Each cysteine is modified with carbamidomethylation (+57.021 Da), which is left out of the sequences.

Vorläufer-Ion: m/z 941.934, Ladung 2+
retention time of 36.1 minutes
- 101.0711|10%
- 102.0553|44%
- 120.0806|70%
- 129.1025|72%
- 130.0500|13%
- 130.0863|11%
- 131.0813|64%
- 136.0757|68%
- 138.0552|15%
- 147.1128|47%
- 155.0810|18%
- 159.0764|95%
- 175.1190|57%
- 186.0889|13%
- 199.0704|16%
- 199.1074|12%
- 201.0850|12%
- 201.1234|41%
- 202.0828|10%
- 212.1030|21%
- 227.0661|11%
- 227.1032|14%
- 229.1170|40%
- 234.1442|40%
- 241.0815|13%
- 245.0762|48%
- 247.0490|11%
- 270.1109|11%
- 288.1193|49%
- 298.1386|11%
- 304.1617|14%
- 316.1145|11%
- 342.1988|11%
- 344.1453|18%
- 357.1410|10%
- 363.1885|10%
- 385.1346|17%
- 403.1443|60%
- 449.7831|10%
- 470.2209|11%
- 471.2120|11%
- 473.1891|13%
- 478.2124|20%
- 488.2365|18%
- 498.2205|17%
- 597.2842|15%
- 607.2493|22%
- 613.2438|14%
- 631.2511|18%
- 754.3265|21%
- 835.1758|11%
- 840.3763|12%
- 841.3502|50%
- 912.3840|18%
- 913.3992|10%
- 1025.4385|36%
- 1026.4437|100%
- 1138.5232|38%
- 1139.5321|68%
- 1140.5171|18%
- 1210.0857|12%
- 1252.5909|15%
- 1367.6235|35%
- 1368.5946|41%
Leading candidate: SAEDLDLLNASFQ(deam)DESK (confidence 99%)
Formula: C79H123N19O34
Calculated monoisotopic mass: 1881.8480 Da
Matched intensity: 68%
Bond coverage: 15 of 16
Protein's organism: Homo sapiens
Measured neutral mass: 1881.853 Da
Residues the ladder does not order: S1-A2
Assigned peaks:
102.0553: E immonium
120.0806: F immonium
129.1025: y1-H2O
130.0863: y1-NH3
131.0813: a2
147.1128: y1
159.0764: b2
201.0850: internal AE
201.1234: internal DL-CO
227.0661: internal ED-H2O
229.1170: internal DL
234.1442: y2
245.0762: internal ED
270.1109: b3-H2O
288.1193: b3
316.1145: internal AED
342.1988: internal LDL
344.1453: internal DLD
363.1885: y3
385.1346: b4-H2O
403.1443: b4
473.1891: internal EDLD
478.2124: y4
498.2205: b5-H2O
607.2493: y5
613.2438: b6-H2O
631.2511: b6
754.3265: y6
841.3502: y7
912.3840: y8
1026.4437: y9
1139.5321: y10
1252.5909: y11
1367.6235: y12

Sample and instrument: This sample is of Homo sapiens origin. Brain homogenized in SDS buffer, ultracentrifuged; pellet solubilized in formic acid; reduced, alkylated, trypsin digested; ERLIC (amine column) fractionation into ~26 fractions; nano C18 LC on Q Exactive, data-dependent HCD top10. Experimental condition: run type: fraction series; material: post-mortem brain tissue; clinical group: dementia; fraction: ERLIC fraction 17. The protein sample was treated with trypsin for digestion. Method used for fragmentation: HCD.